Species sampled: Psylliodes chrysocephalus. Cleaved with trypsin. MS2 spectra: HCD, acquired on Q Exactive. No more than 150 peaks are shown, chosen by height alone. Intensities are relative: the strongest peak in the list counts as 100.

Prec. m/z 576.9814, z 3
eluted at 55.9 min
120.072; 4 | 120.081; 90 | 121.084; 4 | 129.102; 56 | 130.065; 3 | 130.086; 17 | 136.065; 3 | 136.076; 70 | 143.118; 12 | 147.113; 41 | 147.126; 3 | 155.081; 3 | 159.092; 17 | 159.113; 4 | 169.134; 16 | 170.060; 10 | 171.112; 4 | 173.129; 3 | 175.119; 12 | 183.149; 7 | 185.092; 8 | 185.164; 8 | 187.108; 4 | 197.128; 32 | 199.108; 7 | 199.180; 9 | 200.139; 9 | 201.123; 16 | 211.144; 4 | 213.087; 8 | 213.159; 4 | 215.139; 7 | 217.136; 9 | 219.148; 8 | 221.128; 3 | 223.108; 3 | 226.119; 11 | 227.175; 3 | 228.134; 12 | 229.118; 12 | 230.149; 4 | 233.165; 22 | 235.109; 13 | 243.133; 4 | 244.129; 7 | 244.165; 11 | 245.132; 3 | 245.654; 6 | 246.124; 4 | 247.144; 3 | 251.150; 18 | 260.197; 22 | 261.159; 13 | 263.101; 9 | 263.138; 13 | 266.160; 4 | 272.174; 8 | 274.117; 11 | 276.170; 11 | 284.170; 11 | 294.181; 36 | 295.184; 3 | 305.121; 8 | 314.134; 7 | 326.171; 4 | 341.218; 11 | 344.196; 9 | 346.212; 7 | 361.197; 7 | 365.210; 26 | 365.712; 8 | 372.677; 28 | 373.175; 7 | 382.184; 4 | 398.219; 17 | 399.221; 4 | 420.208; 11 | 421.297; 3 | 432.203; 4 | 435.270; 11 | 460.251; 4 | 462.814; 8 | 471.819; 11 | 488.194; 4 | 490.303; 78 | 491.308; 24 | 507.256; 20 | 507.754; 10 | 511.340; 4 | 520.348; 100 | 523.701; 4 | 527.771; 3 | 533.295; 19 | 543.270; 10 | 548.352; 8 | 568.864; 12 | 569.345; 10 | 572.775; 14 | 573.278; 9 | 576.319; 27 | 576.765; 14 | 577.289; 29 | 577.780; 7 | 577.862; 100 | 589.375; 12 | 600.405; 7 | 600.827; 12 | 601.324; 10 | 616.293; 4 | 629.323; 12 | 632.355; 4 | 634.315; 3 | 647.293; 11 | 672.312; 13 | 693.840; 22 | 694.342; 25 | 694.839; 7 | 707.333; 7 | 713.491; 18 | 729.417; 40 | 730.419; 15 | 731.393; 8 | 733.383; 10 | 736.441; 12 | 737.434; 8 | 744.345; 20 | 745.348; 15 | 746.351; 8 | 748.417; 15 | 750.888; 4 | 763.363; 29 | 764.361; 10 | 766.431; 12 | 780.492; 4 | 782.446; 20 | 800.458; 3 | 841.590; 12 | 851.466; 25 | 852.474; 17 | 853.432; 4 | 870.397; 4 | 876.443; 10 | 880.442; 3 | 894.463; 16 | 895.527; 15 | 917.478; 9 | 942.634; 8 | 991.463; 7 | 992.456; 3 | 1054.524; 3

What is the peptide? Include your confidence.
IHFPLASYAPVISADK - 0.99

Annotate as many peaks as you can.
120.081 F immonium; 121.084 F immonium M+1; 129.102 y1-H2O; 130.086 y1-NH3; 136.076 Y immonium; 147.113 y1; 244.129 y2-H2O; 251.150 b2; 365.210 y7 2+; 365.712 y7 2+ M+1; 398.219 b3; 399.221 b3 M+1; 420.208 y4; 533.295 y5; 632.355 y6; 729.417 y7; 730.419 y7 M+1; 731.393 y14-NH3 2+; 748.417 b7-H2O; 766.431 b7; 782.446 y8-H2O; 800.458 y8

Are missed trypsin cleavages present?
Zero missed sites.

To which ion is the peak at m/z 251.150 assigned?
Ion b2 is the peak at m/z 251.150: the first 2 residues (IH), charge 1+.

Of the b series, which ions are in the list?
b2, b3 and b7.